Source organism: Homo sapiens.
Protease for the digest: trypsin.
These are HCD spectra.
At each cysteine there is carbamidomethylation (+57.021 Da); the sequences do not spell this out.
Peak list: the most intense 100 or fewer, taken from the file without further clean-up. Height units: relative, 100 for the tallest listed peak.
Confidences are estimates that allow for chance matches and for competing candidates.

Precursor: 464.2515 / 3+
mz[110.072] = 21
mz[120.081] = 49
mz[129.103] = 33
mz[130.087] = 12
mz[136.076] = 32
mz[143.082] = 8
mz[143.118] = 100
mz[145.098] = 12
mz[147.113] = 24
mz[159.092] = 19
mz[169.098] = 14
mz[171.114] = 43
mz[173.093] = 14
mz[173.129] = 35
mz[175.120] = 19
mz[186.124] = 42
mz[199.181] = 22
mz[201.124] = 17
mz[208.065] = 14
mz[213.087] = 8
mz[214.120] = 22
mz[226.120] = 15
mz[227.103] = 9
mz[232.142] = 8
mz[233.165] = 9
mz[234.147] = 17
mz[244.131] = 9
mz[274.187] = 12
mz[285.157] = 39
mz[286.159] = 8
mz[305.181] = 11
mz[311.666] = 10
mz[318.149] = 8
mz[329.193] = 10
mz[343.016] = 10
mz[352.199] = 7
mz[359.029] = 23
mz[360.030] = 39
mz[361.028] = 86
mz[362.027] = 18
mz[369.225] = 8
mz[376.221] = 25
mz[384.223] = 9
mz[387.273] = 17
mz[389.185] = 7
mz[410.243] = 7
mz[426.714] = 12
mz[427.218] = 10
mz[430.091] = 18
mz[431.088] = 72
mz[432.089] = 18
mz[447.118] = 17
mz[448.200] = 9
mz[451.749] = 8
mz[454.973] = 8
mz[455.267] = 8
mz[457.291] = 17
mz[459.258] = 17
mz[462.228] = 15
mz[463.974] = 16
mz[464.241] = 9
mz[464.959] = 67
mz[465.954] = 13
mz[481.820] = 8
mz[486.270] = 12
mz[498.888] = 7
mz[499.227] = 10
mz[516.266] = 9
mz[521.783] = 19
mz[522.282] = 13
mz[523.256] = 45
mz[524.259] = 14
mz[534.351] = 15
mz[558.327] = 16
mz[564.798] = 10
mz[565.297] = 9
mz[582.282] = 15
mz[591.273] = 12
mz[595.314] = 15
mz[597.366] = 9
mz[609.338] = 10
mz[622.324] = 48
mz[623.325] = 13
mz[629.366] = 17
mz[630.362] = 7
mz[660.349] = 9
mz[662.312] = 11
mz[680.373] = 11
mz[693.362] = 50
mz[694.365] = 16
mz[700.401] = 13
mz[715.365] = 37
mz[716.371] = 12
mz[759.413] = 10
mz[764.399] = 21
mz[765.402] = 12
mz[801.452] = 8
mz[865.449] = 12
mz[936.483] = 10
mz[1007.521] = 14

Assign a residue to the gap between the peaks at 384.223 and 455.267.
The observed gap, 71.044, agrees with the residue mass of alanine (A), 71.037.

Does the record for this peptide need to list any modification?
The answer is yes: oxidation on M11.

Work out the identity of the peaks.
y_1 at 147.113, y_2 at 234.147, y_3 at 305.181, y_4 at 376.221, y_5 at 523.256, y_6 at 622.324, y_6²⁺ at 311.666, y_7 at 693.362, y_8 at 764.399, y_9 at 865.449, y_10 at 936.483, y_11 at 1007.521, b_2 at 171.114, b_3 at 285.157, b_4 at 384.223, b_5 at 455.267, y_1-H2O at 129.103, y_1-NH3 at 130.087, y_5-CH4SO at 459.258, y_6-CH4SO at 558.327, y_7-CH4SO at 629.366, y_8-CH4SO at 700.401, y_9-CH4SO at 801.452, b_7-H2O at 609.338, b_8-H2O at 680.373, a_2 at 143.118, internal AAT-H2O at 226.120, internal AAT at 244.131, internal AVM[+15.9949] at 318.149, internal AAVM[+15.9949] at 389.185, b_3+i at 286.159, y_5+i at 524.259, y_6+i at 623.325, y_7+i at 694.365, y_8+i at 765.402

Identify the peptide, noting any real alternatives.
GLNVAATAAVM[+15.9949]AASK
Posterior probability: 0.99
Next best: none

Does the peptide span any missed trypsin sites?
None present.

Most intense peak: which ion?
m/z 143.118 is labelled a_2, which refers to the first 2 residues (GL), charge 1+, minus CO.